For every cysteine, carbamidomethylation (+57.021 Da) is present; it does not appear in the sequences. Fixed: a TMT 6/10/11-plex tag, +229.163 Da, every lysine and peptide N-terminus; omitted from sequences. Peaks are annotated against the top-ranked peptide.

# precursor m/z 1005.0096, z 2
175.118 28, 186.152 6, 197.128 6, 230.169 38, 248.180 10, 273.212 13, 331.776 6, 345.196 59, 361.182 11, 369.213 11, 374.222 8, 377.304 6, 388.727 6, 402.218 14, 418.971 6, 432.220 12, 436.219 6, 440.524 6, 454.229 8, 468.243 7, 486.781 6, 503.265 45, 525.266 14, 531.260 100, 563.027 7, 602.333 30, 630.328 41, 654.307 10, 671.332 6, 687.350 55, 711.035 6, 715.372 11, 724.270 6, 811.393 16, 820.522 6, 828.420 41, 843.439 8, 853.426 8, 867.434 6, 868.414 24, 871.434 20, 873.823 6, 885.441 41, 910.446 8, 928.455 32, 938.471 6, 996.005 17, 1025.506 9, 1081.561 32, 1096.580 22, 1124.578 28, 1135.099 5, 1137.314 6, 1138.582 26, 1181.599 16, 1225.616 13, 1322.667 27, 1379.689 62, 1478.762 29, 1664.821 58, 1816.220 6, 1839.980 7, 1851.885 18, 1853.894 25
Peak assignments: 531.26 b3, 1379.69 y15, 345.20 b1, 1664.82 y18, 687.35 b5, 503.27 a3, 828.42 y8, 885.44 y9, 630.33 b4, 230.17 whole tag, 928.46 b8, 1081.56 y11, 602.33 a4, 1478.76 y16, 175.12 y1, 1124.58 b10, 1322.67 y14, 1138.58 y12, 868.41 y9-NH3, 1096.58 a10, 871.43 b7, 996.01 precursor-H2O++, 811.39 y8-NH3, 1181.60 b11, 402.22 b2, 525.27 int(P[Oxidation]P[Oxidation]GLAG), 1225.62 y13, 432.22 y4, 361.18 y3, 715.37 y7, 1025.51 b9, 910.45 b8-H2O, 843.44 a7, 374.22 a2, 853.43 b7-H2O, 468.24 int(P[Oxidation]P[Oxidation]GLA), 867.43 y9-H2O, 197.13 int(PV)
Candidates, best first:
#1 DGEVGPSGPVGP[Oxidation]P[Oxidation]GLAGER | 0.75
Measured neutral mass: 2008.005 Da

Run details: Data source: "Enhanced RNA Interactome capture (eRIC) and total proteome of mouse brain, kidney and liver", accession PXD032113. This sample is of Mus musculus origin. Experimental condition: strain: C57BL/6J; genotype: wild type. Proteolysis: trypsin. MS instrument: Orbitrap Fusion Lumos.